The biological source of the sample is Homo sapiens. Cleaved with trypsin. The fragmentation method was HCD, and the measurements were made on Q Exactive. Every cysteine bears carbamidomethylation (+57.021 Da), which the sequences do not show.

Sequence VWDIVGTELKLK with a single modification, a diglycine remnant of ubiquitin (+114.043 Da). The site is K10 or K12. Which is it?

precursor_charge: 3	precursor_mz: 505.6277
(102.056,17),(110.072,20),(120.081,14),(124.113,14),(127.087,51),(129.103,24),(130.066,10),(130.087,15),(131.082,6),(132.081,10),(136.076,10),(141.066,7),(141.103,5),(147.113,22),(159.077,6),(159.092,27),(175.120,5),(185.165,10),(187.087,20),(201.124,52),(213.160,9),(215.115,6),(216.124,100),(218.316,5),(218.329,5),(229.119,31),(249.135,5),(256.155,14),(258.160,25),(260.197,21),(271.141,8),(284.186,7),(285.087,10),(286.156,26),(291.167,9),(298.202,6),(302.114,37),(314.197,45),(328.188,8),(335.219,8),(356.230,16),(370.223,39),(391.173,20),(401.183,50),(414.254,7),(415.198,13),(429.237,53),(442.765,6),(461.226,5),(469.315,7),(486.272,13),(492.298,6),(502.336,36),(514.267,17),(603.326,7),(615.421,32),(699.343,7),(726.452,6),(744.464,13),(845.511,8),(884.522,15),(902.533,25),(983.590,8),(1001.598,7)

y_1 at 147.113 and y_2 at 260.197 will fit K10 but will not fit K12. The site is K10: VWDIVGTELK[GG]LK.

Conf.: 90%
Peak annotations: b_3 (401.183), y_3 (502.336), y_4 (615.421), W immonium (159.092), b_2 (286.156), a_2 (258.160), y_7 (902.533), y_1-H2O (129.103), y_1 (147.113), y_2 (260.197), E immonium (102.056), b_4 (514.267), y_1-NH3 (130.087), y_7-H2O (884.522), int(WDI) (415.198), y_5 (744.464), a_4 (486.272), int(DIV) (328.188), y_8-H2O (983.590), y_6 (845.511), y_8 (1001.598), y_6-H2O++ (414.254), int(LK[GG]L) (469.315), y_5-H2O (726.452), y_8-H2O++ (492.298), y_7-H2O++ (442.765)